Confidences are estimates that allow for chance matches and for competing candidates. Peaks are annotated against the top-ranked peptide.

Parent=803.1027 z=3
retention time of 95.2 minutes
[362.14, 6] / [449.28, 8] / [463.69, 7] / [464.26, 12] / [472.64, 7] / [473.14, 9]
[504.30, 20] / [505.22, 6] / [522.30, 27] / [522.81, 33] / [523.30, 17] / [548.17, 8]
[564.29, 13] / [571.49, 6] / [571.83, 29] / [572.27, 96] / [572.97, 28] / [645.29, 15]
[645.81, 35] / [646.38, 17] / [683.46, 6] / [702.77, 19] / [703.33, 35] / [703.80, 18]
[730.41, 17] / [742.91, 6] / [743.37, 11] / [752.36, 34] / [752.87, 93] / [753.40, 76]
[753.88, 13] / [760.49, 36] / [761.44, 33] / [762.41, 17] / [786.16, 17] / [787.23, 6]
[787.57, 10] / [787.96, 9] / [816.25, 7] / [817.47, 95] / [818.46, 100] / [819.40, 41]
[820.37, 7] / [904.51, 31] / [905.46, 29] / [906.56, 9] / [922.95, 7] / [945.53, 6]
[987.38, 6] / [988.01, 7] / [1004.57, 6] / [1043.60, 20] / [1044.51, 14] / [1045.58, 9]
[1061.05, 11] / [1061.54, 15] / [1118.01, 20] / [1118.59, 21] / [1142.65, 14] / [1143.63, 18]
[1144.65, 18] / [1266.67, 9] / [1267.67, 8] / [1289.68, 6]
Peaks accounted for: y4 (564.29); y6 +PV (760.49); y7 +G (817.47); y8 +S (904.51); y10 +DV (1118.59); y19++ (988.01); b3 +(tmtpro)-AGA (504.30); b9 (1043.60); b10 +V (1142.65); b10++ (572.27); b11 +F (1289.68); b11++ (645.81); b12++ +D (703.33); b13++ +V (752.87); y5-NH3 (646.38); y6-NH3 or b13-H2O++ (743.37); b3 M+1 (505.22); b9 M+1 (1044.51)
Proposed sequence: (tmtpro)-AGAPANSAVVFDVSGPVEFLR (99%)
Molecular formula: C103[13C]7H172N26[15N]2O32; Precursor mass error: -0.2 ppm; Backbone bonds with an ion: 10 of 20; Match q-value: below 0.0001; Protein: Mycothiol-dependent maleylpyruvate isomerase metal-binding domain-containing protein (KY5_4139c, A0A291QCD9); Residues: 186-206; Taxon: Streptomyces formicae

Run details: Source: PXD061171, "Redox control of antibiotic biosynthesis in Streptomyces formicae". organism=Streptomyces formicae. Experimental condition: material: whole-cell biomass; medium: SFM agar; time: 5 days growth. The protease here was trypsin. The measurements used Orbitrap Eclipse as the mass spectrometer and CID for fragmentation. The fragment scans are low resolution (about ±0.5 m/z).